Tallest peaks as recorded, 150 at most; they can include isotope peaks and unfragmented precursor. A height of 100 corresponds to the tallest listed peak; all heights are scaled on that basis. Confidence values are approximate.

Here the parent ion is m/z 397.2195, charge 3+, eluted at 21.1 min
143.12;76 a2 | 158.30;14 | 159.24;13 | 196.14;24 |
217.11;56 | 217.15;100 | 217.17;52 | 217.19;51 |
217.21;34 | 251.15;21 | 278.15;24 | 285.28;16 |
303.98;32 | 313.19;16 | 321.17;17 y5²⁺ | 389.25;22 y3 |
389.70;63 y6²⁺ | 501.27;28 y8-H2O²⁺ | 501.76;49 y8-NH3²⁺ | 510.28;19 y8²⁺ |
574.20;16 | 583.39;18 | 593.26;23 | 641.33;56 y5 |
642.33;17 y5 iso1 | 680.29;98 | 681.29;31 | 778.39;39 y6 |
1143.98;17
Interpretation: AVQIHHDTLR - good
Elemental formula: C51H84N18O15
Theoretical neutral mass: 1188.6364 Da
Precursor error: +0.3 ppm
Share of listed intensity explained: 37%
Bonds covered: 4 of 9
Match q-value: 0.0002
Observed mass: 1188.637 Da

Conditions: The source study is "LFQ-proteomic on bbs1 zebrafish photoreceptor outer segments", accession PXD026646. The sample was obtained from Danio rerio. Study of the role of Bbs1/BBSome in zebrafish photoreceptor outer segment protein composition. Outer segments were mechanically isolated and sucrose-gradient enriched from adult (5 month) zygotic bbs1 mutants and wild-type sibling controls (4 pooled samples each) and analysed by label-free quantitative proteomics. Outer segments isolated from dissected retinae, sucrose gradient enrichment, iST kit digestion (trypsin), iRT spike-in; nanoLC C18 (M-Class) on Q Exactive HF-X, DDA top20 HCD, label-free quantification. The sample: material: photoreceptor outer segments (retina); genotype: bbs1 knockout; time: adult, 5 months; extract: sucrose gradient enriched outer segments. Proteins were subjected to digestion with trypsin. Method used for fragmentation: HCD.